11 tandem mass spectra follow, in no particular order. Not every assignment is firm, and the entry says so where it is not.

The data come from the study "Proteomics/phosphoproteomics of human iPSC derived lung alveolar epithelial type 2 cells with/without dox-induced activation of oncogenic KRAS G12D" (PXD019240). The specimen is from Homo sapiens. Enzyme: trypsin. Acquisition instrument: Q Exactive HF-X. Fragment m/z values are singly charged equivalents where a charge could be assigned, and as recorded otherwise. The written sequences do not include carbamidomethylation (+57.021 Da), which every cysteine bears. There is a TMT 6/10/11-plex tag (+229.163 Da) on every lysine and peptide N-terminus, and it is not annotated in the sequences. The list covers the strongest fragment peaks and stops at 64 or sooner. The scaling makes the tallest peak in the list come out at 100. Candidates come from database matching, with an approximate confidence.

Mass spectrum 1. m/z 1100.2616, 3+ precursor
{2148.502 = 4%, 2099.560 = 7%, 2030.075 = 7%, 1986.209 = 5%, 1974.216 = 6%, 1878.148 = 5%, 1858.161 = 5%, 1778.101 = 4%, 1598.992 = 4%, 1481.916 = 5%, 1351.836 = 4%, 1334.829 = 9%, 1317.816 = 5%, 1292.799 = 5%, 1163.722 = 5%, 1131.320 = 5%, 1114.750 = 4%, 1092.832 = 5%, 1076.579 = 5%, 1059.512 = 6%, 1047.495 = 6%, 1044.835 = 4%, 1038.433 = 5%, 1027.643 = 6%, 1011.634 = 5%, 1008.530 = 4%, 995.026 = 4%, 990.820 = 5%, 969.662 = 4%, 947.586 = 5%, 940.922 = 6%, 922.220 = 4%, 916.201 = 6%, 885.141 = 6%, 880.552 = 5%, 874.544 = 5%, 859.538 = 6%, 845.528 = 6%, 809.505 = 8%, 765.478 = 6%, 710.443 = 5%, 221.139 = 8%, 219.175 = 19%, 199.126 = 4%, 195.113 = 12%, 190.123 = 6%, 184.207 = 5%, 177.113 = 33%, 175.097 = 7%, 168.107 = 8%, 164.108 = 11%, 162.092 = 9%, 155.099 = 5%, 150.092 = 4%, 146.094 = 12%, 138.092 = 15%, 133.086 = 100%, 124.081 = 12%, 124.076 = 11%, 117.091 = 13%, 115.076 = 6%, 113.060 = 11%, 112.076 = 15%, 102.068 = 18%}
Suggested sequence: not identified
Precursor neutral mass: 3297.763 Da

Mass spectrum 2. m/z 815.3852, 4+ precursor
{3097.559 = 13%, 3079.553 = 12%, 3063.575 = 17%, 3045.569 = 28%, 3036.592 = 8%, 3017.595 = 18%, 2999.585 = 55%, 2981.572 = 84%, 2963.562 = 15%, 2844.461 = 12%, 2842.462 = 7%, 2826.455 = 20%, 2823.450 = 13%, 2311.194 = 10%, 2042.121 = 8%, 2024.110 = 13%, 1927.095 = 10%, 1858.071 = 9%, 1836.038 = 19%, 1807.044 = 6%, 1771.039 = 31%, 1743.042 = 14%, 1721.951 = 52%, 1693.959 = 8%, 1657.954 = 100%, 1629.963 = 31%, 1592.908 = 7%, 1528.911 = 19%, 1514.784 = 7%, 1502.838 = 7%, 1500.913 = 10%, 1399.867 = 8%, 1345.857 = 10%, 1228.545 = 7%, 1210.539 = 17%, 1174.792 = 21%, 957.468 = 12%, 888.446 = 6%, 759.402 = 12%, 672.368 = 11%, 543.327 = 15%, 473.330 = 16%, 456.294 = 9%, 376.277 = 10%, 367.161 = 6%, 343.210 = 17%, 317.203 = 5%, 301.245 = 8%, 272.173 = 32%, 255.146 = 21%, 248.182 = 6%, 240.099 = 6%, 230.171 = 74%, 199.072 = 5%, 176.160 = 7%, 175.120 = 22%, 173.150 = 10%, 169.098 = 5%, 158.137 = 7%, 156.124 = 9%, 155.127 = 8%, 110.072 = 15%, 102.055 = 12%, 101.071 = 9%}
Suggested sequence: SKGGGKM(ox)NEEISS(ph)DS(ph)ESESLAPR, probability 45% / SKGGGKM(ox)NEEIS(ph)SDS(ph)ESESLAPR, probability 45% / SKGGGKM(ox)NEEIS(ph)S(ph)DSESESLAPR, probability 10%
Precursor neutral mass: 3257.512 Da
Annotation, assuming the first:
imm(E) 102.055
y1 175.120
intact tag 230.171
y2-NH3 255.146
y2 272.173
b1 317.203
y3 343.210
y4 456.294
y5 543.327
y6 672.368
y7 759.402
y8 888.446
y9-H3PO4 957.468
b8-CH4SO 1399.867
b9-CH4SO 1528.911
b9 1592.908
b10-CH4SO 1657.954
a10 1693.959
b10 1721.951
b11-CH4SO 1771.039
b12-CH4SO 1858.071

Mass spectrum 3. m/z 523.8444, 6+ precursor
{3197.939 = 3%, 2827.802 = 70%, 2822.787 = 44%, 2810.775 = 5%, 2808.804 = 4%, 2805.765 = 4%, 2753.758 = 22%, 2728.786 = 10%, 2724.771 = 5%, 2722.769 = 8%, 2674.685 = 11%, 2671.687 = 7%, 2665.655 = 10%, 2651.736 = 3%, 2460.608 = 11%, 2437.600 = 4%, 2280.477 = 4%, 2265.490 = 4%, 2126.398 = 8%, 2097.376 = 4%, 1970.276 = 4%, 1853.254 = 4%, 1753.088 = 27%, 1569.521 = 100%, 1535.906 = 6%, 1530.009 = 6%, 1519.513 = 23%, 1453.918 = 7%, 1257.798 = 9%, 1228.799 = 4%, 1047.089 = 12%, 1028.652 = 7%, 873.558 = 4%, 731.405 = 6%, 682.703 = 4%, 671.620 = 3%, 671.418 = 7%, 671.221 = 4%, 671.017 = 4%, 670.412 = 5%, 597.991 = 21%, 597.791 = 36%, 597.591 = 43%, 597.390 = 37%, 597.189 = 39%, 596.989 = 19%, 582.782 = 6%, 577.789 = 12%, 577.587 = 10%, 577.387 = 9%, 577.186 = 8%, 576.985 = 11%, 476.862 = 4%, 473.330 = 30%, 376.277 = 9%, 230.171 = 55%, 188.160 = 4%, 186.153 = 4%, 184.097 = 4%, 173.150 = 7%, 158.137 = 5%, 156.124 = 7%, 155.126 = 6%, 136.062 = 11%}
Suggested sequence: KGKGKPPNISAVDVKPK, probability 55%
Precursor neutral mass: 3137.023 Da
Annotation:
intact tag 230.171
y1 376.277
y2 473.330
p++ 1569.521

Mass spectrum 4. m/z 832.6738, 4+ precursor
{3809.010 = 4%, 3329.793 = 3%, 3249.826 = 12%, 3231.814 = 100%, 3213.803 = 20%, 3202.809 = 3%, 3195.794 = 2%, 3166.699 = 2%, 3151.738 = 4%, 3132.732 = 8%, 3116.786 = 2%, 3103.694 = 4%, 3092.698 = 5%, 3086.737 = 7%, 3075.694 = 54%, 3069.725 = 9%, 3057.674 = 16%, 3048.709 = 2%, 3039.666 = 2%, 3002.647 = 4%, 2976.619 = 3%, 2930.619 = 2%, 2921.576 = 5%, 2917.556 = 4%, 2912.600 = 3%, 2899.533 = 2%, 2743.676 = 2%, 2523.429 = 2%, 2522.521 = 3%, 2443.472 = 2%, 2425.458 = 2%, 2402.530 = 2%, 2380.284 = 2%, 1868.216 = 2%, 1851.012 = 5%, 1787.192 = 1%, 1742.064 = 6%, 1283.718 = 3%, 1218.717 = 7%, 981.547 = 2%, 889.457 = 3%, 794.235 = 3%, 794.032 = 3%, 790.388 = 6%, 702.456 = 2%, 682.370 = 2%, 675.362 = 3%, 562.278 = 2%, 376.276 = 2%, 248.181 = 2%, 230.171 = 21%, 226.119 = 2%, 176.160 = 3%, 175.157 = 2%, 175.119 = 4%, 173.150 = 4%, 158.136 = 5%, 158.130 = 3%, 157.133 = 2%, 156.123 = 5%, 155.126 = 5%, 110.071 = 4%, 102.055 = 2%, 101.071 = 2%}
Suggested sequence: unknown
Precursor neutral mass: 3326.666 Da

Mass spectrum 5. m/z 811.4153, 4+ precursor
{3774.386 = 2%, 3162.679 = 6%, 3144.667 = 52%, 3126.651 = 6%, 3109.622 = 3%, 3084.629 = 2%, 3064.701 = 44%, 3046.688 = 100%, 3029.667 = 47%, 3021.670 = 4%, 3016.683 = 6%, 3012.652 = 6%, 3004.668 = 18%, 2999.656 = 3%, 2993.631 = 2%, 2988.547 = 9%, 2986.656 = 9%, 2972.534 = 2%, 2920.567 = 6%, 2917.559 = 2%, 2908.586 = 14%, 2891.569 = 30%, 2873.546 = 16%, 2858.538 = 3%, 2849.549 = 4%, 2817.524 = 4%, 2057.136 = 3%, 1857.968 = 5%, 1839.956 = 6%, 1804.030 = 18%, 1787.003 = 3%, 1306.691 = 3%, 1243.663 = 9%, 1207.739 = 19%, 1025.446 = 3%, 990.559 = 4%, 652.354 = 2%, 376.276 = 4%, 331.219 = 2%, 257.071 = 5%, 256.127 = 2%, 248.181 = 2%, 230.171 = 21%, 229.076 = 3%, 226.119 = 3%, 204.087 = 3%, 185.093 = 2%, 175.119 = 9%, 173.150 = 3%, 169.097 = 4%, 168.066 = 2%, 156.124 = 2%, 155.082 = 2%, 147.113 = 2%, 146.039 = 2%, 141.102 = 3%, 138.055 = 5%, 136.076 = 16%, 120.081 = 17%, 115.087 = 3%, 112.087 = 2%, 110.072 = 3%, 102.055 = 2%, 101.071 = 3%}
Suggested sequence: TSFSLS(ph)RPSS(ph)PRVEDLKGAALYSR, probability 70% / TS(ph)FSLSRPSS(ph)PRVEDLKGAALYSR, probability 5% / TSFSLS(ph)RPS(ph)SPRVEDLKGAALYSR, probability 5%
Precursor neutral mass: 3241.632 Da
Annotation, assuming the first:
imm(E) 102.055
imm(R-NH3) 112.087
imm(F) 120.081
imm(Y) 136.076
y1 175.119
intact tag 230.171
b1 331.219
b4 652.354
b7-H3PO4 990.559
y9 1207.739
y14-NH3 1787.003
y14 1804.030
y17-H3PO4 2057.136

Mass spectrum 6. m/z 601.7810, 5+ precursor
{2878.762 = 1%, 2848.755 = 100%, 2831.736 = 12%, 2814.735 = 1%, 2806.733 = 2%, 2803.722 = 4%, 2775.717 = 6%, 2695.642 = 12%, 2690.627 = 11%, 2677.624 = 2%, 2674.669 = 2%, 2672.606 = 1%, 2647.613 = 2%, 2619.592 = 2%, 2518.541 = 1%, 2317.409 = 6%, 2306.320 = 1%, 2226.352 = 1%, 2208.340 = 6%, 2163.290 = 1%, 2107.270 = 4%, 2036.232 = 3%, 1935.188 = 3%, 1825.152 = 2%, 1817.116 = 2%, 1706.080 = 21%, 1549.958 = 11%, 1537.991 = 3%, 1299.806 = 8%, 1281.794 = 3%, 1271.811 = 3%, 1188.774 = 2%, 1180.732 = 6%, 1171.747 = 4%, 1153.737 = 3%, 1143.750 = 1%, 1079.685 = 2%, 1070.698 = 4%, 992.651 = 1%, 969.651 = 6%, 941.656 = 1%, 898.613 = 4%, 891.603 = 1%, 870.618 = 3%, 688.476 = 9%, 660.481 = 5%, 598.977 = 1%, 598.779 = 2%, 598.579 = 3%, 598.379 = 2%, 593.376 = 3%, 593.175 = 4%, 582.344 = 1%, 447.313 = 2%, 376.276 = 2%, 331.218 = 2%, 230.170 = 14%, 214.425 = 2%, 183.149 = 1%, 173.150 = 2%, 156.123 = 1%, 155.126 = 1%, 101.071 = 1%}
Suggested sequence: TKPLATTQPAKTSTSKAK, probability 99%
PTMs: only the fixed ones | Precursor neutral mass: 3003.869 Da
Annotation:
imm(Q) 101.071
intact tag 230.170
b1 331.218
y1 376.276
y2 447.313
p-NH3^5 598.379
p-NH3^5 M+1 598.579
p-NH3^5 M+2 598.779
p-NH3^5 M+3 598.977
a2 660.481
b2 688.476
a4 870.618
y4 891.603
b4 898.613
a5 941.656
b5 969.651
y5 992.651
b6 1070.698
y6 1079.685
a7 1143.750
b7-H2O 1153.737
b7 1171.747
y7 1180.732
a8 1271.811
b8-H2O 1281.794
b8 1299.806
y8 1537.991
y10 1706.080
y11-NH3 1817.116
b11 1825.152
y12 1935.188
y13 2036.232
y14 2107.270
y16 2317.409
y17 2674.669

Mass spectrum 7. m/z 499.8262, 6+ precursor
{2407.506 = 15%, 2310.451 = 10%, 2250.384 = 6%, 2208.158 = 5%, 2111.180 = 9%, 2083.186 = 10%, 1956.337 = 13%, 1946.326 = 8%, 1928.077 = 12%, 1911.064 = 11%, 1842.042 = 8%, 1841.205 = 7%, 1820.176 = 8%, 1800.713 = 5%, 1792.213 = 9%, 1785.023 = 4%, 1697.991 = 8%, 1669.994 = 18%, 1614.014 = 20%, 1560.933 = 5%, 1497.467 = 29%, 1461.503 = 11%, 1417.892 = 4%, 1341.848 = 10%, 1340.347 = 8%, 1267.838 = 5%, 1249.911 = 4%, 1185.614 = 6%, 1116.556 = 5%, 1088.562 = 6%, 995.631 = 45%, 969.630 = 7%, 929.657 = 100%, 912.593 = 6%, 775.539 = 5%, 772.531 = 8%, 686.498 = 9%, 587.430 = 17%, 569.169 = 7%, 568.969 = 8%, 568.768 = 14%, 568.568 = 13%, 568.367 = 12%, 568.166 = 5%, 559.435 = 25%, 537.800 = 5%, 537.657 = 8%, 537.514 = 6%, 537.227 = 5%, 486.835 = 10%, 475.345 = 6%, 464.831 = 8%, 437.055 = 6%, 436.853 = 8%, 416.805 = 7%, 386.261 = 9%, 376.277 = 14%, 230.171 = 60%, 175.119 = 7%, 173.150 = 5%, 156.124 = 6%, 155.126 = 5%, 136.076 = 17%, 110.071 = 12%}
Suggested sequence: KPPEKLPVSSKPGKISR, probability 90%
PTMs: only the fixed ones | Precursor neutral mass: 2992.914 Da
Annotation:
y1 175.119
intact tag 230.171
y5-H2O++ 386.261
a1 559.435
b1 587.430
b5 1267.838
y9 1417.892
p++ 1497.467
y11 1614.014
y15 2310.451
y16 2407.506

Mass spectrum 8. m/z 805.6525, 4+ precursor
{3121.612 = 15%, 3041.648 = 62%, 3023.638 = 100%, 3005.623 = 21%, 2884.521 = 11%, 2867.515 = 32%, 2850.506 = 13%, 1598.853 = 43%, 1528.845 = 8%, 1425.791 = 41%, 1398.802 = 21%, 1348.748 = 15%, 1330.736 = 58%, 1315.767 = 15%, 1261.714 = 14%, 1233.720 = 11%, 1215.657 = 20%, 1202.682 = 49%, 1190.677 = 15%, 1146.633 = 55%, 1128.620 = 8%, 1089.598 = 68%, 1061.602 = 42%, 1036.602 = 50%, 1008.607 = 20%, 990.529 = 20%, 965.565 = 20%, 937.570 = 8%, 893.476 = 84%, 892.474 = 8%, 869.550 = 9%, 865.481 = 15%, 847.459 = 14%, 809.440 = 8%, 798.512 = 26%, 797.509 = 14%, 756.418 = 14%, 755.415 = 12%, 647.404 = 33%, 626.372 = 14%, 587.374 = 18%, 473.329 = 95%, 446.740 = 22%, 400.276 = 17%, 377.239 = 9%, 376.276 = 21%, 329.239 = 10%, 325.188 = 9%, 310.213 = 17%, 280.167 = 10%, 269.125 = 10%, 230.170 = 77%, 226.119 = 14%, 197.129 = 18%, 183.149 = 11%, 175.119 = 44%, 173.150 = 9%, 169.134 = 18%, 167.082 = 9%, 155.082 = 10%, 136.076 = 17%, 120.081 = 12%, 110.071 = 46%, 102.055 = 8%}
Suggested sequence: FACKAPGAS(ph)PGNPLS(ph)PSLSDKDR, probability 98%
PTMs: phosphorylation on S9 and phosphorylation on S15 | Precursor neutral mass: 3218.581 Da
Annotation:
imm(F) 120.081
y1 175.119
int APG 226.119
intact tag 230.170
int PGN 269.125
int NPL 325.188
b1 377.239
y3 647.404
y14-H3PO4++ 847.459
a4 937.570
b4 965.565
a5 1008.607
b5 1036.602
y8-H2O 1128.620
y8 1146.633
b7 1190.677
y9-H3PO4 1215.657
a8 1233.720
b8 1261.714
b9-H3PO4 1330.736
y11-H3PO4 1425.791
b12-H3PO4 1598.853

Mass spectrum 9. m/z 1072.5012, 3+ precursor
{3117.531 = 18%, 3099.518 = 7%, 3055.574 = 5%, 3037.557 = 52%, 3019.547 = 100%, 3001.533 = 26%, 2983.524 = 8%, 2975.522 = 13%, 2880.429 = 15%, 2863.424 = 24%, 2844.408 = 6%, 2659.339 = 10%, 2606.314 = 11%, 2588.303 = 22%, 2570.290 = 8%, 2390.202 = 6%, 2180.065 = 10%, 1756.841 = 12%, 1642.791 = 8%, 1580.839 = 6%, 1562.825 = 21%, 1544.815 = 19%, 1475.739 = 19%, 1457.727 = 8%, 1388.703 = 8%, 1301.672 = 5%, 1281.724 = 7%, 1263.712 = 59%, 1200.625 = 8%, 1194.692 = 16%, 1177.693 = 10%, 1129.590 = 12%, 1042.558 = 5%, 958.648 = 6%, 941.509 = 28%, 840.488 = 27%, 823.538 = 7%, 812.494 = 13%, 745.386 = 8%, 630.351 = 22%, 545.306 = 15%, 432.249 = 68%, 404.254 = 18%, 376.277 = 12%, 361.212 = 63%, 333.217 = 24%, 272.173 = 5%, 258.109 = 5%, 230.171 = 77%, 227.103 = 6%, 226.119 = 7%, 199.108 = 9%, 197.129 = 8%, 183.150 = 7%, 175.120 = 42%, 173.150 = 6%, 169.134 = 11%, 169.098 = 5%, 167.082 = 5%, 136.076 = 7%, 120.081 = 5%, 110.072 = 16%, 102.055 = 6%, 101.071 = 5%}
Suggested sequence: MAPTPIPTRS(ph)PS(ph)DSSTASTPVAEQIER, probability 70% / MAPTPIPTRS(ph)PSDS(ph)STASTPVAEQIER, probability 25%
Precursor neutral mass: 3214.482 Da
Annotation, assuming the first:
imm(Q) 101.071
imm(E) 102.055
int AP 169.098
int PV-CO 169.134
y1 175.120
int PV 197.129
int PT 199.108
intact tag 230.171
int EQ 258.109
a1 333.217
b1 361.212
a2 404.254
b2 432.249
y4 545.306
b4 630.351
y6 745.386
a6 812.494
b6 840.488
y8 941.509
y9 1042.558
y10 1129.590
b9 1194.692
y11 1200.625
b10-H3PO4 1263.712
y12 1301.672
y13 1388.703
y14-H2O 1457.727
y14 1475.739
b13-H3PO4 1642.791
y17-H3PO4 1756.841

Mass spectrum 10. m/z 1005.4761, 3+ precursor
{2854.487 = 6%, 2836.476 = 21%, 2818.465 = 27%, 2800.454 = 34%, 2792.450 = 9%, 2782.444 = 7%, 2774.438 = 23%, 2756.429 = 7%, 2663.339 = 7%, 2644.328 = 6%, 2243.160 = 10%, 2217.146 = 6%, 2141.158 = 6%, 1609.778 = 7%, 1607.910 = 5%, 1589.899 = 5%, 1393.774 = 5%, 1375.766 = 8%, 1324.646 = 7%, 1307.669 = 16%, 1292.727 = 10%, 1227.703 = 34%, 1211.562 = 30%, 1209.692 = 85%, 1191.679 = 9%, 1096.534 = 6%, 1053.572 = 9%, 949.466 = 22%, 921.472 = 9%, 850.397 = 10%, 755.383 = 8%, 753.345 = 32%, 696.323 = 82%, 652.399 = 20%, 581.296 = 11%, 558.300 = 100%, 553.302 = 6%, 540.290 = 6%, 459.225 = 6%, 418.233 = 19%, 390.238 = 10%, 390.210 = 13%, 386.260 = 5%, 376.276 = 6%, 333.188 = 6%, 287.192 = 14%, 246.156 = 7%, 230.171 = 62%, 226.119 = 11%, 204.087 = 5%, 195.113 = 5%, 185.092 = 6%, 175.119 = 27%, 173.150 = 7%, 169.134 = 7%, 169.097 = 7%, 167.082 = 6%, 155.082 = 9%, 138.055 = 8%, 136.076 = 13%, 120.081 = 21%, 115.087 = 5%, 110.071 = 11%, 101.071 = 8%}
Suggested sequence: GMYDGPVFDLTTT(ph)PKGGT(ph)PAGSAR, probability 90% / GMYDGPVFDLTT(ph)TPKGGT(ph)PAGSAR, probability 5%
PTMs: phosphorylation on T13 and phosphorylation on T18 | Precursor neutral mass: 3013.406 Da
Annotation, assuming the first:
imm(F) 120.081
imm(Y) 136.076
int GP 155.082
int PA 169.097
y1 175.119
int PAG 226.119
intact tag 230.171
y2 246.156
b1 287.192
y3 333.188
y4 390.210
a2 390.238
b2 418.233
int PVFD 459.225
y6-H2O 540.290
a3 553.302
y6 558.300
b3 581.296
b4 696.323
b5 753.345
y9-H3PO4 755.383
b6 850.397
a7 921.472
b7 949.466
b8 1096.534
y11-H3PO4 1209.692
b9 1211.562
y11 1307.669
b10 1324.646
b13-H3PO4 1609.778

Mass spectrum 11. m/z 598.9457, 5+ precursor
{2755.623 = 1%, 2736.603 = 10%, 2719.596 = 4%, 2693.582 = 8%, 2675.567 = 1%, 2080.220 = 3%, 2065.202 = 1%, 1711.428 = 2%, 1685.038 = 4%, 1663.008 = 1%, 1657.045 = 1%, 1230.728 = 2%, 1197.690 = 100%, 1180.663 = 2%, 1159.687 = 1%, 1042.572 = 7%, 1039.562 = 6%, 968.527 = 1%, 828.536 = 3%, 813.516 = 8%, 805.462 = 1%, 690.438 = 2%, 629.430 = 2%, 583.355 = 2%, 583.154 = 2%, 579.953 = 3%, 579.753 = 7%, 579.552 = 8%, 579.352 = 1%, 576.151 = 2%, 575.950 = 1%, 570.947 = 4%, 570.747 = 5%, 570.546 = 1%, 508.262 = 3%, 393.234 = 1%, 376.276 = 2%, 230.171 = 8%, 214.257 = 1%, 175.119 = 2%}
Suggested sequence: SGPKPFSAPKPQTS(ph)PSPKR, probability 80% / SGPKPFSAPKPQT(ph)SPSPKR, probability 10%
Precursor neutral mass: 2989.692 Da
Annotation, assuming the first:
y1 175.119
intact tag 230.171
p-H3PO4^5 579.352
y3 629.430
y5 813.516
b4 828.536
b7 1159.687
b8 1230.728
a10 1657.045
y11-H3PO4 1663.008
b10 1685.038
y15-H3PO4 2065.202
b14-H3PO4 2080.220